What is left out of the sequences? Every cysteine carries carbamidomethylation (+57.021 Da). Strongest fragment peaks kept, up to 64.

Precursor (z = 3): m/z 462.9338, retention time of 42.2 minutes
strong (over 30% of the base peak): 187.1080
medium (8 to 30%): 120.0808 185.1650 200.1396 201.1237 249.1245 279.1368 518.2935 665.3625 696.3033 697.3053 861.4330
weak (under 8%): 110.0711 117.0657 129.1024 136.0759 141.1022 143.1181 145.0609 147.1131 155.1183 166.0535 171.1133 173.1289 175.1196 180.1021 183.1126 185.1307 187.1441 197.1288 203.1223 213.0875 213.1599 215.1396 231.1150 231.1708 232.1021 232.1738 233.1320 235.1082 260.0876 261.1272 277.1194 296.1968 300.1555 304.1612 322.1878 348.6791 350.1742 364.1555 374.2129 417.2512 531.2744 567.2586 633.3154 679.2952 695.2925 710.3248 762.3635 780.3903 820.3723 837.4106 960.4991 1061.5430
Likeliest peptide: IVITVVEDKENK
Probability correct: 0.99
Also possible: n/a
Modifications: none; Molecular formula: C61H107N15O21; Intensity explained: 17%; Bonds covered: 8 of 11; Species: Danio rerio; Residues the ladder does not order: I1-V2, K9-N11
Annotation: 129.10 y1-H2O; 147.11 y1; 185.17 a2; 213.16 b2; 518.29 y4; 531.27 y9++; 633.32 y5; 762.36 y6; 861.43 y7; 960.50 y8; 1061.54 y9
Likely co-fragmented peptide: SGDFTLER (2+, m/z 462.73): 145.06 b2; 175.12 y1; 260.09 b3; 304.16 y2; 665.36 y5; 780.39 y6; 837.41 y7

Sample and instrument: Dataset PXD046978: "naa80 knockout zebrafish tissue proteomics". The origin of the sample is Danio rerio. Recorded for this sample: material: gut; genotype: wild type. The digestion used trypsin. Fragment spectra were generated by HCD and measured on Orbitrap Exploris 480.